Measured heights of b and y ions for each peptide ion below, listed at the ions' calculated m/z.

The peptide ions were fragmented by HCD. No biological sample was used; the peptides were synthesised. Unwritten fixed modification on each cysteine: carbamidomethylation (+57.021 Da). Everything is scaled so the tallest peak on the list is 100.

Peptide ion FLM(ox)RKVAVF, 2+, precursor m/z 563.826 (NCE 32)
(166.086 55)(y1)  (261.160 40)(b2)
(265.155 45)(y2)  (336.192 4)(y3)
(346.699 6)(b5^2+)  (396.233 32)(b6^2+)
(408.195 3)(b3)  (431.752 75)(b7^2+)
(433.749 7)(y7^2+)  (481.286 100)(b8^2+)
(490.292 41)(y8^2+)  (563.355 13)(y5)
(692.391 20)(b5)  (719.456 10)(y6)
(791.460 47)(b6)  (862.497 56)(b7)
(866.492 21)(y7)  (961.565 16)(b8)
(979.576 6)(y8)

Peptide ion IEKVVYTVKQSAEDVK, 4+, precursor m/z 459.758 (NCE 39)
(147.113 91)(y1)  (243.134 12)(b2)
(246.181 100)(y2)  (285.186 1)(b5^2+)
(361.208 14)(y3)  (371.229 8)(b3)
(417.242 3)(b7^2+)  (452.740 11)(y8^2+)
(470.297 28)(b4)  (489.268 2)(y13^3+)
(490.251 13)(y4)  (502.275 4)(y9^2+)
(552.798 6)(y10^2+)  (561.288 10)(y5)
(569.366 8)(b5)  (634.330 4)(y11^2+)
(648.320 25)(y6)  (732.429 2)(b6)
(733.398 3)(y13^2+)  (776.378 15)(y7)
(904.473 18)(y8)  (1003.542 4)(y9)
(1104.589 4)(y10)  (1267.653 2)(y11)

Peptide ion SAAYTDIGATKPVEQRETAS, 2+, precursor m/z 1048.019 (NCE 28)
(159.076 10)(b2)  (230.114 35)(b3)
(393.177 13)(b4)  (494.225 8)(b5)
(563.278 6)(y5)  (572.801 1)(y10^2+)
(609.251 26)(b6)  (623.325 1)(y11^2+)
(687.355 11)(y13^2+)  (691.337 20)(y6)
(722.336 13)(b7)  (743.897 23)(y14^2+)
(779.357 7)(b8)  (801.410 6)(y15^2+)
(820.380 10)(y7)  (844.934 2)(b16^2+)
(850.394 6)(b9)  (851.934 11)(y16^2+)
(909.455 3)(b17^2+)  (919.448 3)(y8)
(933.466 13)(y17^2+)  (951.442 5)(b10)
(959.979 4)(b18^2+)  (968.984 11)(y18^2+)
(995.497 5)(b19^2+)  (1004.503 3)(y19^2+)
(1016.501 100)(y9)  (1079.537 2)(b11)
(1144.596 19)(y10)  (1176.589 1)(b12)
(1245.643 24)(y11)  (1275.658 1)(b13)
(1316.680 14)(y12)  (1373.702 49)(y13)
(1404.701 3)(b14)  (1486.786 10)(y14)
(1601.813 10)(y15)  (1702.861 9)(y16)

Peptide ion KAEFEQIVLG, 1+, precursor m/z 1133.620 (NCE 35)
(189.123 2)(y2)  (200.139 12)(b2)
(288.192 1)(y3)  (329.182 43)(b3)
(476.250 35)(b4)  (605.293 55)(b5)
(733.352 82)(b6)  (846.436 100)(b7)
(945.504 67)(b8)  (1058.588 21)(b9)

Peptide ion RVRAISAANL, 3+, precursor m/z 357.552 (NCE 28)
(132.102 14)(y1)  (206.643 1)(b3^2+)
(242.161 1)(b4^2+)  (246.145 1)(y2)
(298.703 2)(b5^2+)  (342.219 18)(b6^2+)
(377.738 97)(b7^2+)  (413.256 64)(b8^2+)
(470.278 100)(b9^2+)  (683.431 1)(b6)
(754.468 3)(b7)  (825.505 3)(b8)

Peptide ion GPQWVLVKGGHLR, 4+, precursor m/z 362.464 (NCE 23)
(155.081 19)(b2)  (175.119 5)(y1)
(213.135 3)(y3^2+)  (223.138 1)(y6^3+)
(241.645 1)(y4^2+)  (256.161 4)(y7^3+)
(270.156 10)(y5^2+)  (283.140 7)(b3)
(288.203 10)(y2)  (293.856 18)(y8^3+)
(326.878 14)(y9^3+)  (334.204 62)(y6^2+)
(383.738 62)(y7^2+)  (387.217 3)(b11^3+)
(388.905 22)(y10^3+)  (425.262 2)(y3)
(431.591 18)(y11^3+)  (440.280 100)(y8^2+)
(463.942 6)(y12^3+)  (469.219 10)(b4)
(482.283 4)(y4)  (483.282 2)(b9^2+)
(489.814 40)(y9^2+)  (539.305 40)(y5)
(568.288 9)(b5)  (580.322 1)(b11^2+)
(582.854 6)(y10^2+)  (646.883 1)(y11^2+)
(667.400 13)(y6)  (681.372 3)(b6)
(766.468 3)(y7)

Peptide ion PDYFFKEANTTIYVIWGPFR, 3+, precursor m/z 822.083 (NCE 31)
(175.119 19)(y1)  (213.087 22)(b2)
(376.150 17)(b3)  (419.240 15)(y3)
(476.262 58)(y4)  (523.219 13)(b4)
(607.280 7)(b10^2+)  (657.804 15)(b11^2+)
(662.341 100)(y5)  (670.287 16)(b5)
(775.425 69)(y6)  (874.493 39)(y7)
(1037.557 66)(y8)  (1150.641 16)(y9)

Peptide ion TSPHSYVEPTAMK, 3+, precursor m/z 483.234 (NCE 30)
(147.113 15)(y1)  (189.087 28)(b2)
(274.149 32)(y5^2+)  (278.153 17)(y2)
(337.151 4)(b6^2+)  (349.190 18)(y3)
(386.685 5)(b7^2+)  (423.199 5)(b4)
(450.238 20)(y4)  (510.231 5)(b5)
(547.291 100)(y5)  (550.256 1)(b10^2+)
(581.782 31)(y10^2+)  (630.308 30)(y11^2+)
(673.294 12)(b6)  (673.824 3)(y12^2+)
(676.333 18)(y6)  (772.362 16)(b7)
(775.402 10)(y7)  (901.405 5)(b8)
(938.465 9)(y8)  (1025.497 28)(y9)
(1162.556 1)(y10)

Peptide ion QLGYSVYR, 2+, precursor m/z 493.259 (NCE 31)
(175.119 13)(y1)  (242.150 6)(b2)
(299.171 1)(b3)  (338.182 17)(y2)
(437.251 16)(y3)  (524.283 67)(y4)
(687.346 13)(y5)  (744.367 100)(y6)

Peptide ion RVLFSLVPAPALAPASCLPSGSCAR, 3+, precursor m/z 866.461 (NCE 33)
(175.119 5)(y1)  (246.156 2)(y2)
(256.177 1)(b2)  (358.726 1)(b6^2+)
(367.666 7)(y7^2+)  (369.261 1)(b3)
(406.187 2)(y3)  (408.261 8)(b7^2+)
(424.208 1)(y8^2+)  (456.787 7)(b8^2+)
(492.305 8)(b9^2+)  (493.219 2)(y4)
(516.329 2)(b4)  (540.832 18)(b10^2+)
(550.240 5)(y5)  (576.350 11)(b11^2+)
(603.361 3)(b5)  (631.784 30)(y12^2+)
(632.892 3)(b12^2+)  (637.272 7)(y6)
(667.303 4)(y13^2+)  (668.411 2)(b13^2+)
(716.445 16)(b6)  (734.325 100)(y7)
(807.890 2)(y16^2+)  (815.514 84)(b7)
(847.409 15)(y8)  (891.935 1)(y18^2+)
(912.567 1)(b8)  (983.604 42)(b9)
(1007.440 12)(y9)  (1094.472 18)(y10)
(1151.693 27)(b11)  (1165.509 10)(y11)
(1262.562 99)(y12)  (1333.599 12)(y13)
(1335.815 33)(b13)  (1446.683 3)(y14)
(1503.905 1)(b15)  (1517.720 1)(y15)
(1614.773 2)(y16)  (1782.863 1)(y18)
(1864.051 1)(b18)

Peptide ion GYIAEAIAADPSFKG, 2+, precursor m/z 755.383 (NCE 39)
(204.134 37)(y2)  (221.092 46)(b2)
(334.176 32)(b3)  (351.203 22)(y3)
(405.213 10)(b4)  (438.235 12)(y4)
(534.256 3)(b5)  (535.287 100)(y5)
(605.293 4)(b6)  (650.314 6)(y6)
(721.352 5)(y7)  (792.389 11)(y8)
(905.473 5)(y9)  (976.510 5)(y10)
(1105.552 2)(y11)  (1176.589 3)(y12)

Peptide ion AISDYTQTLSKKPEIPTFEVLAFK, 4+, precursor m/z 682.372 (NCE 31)
(147.113 20)(y1)  (183.113 3)(y3^2+)
(185.128 70)(b2)  (272.160 5)(b3)
(294.181 30)(y2)  (365.218 23)(y3)
(387.187 3)(b4)  (427.245 3)(y7^2+)
(478.302 20)(y4)  (526.295 57)(y9^2+)
(577.371 16)(y5)  (582.837 3)(y10^2+)
(674.358 3)(b18^3+)  (695.884 10)(y12^2+)
(706.413 18)(y6)  (726.412 6)(y19^3+)
(759.932 8)(y13^2+)  (780.766 10)(y20^3+)
(819.109 10)(y21^3+)  (823.979 3)(y14^2+)
(838.449 3)(b15^2+)  (848.120 85)(y22^3+)
(853.482 24)(y7)  (867.495 16)(y15^2+)
(924.037 11)(y16^2+)  (954.529 20)(y8)
(974.561 20)(y17^2+)  (1038.591 12)(y18^2+)
(1051.582 100)(y9)  (1075.554 4)(b19^2+)
(1089.115 16)(y19^2+)  (1164.666 5)(y10)
(1170.646 4)(y20^2+)  (1293.709 2)(y11)
(1390.762 26)(y12)